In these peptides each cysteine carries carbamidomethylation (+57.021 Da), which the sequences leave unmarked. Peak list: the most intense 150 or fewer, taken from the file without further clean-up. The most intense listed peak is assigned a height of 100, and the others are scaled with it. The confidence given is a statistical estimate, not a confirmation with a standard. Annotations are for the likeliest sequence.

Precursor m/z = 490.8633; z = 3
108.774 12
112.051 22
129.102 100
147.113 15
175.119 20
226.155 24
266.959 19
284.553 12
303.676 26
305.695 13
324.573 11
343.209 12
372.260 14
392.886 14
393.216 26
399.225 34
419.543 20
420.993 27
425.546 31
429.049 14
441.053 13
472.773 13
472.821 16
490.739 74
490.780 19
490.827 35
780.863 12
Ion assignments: -
Sequence: no peptide assigned

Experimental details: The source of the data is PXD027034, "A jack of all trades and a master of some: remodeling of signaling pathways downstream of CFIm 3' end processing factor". The sample was prepared from Homo sapiens. Sample conditions: material: cultured cells (cell line). Instrument = Q Exactive HF.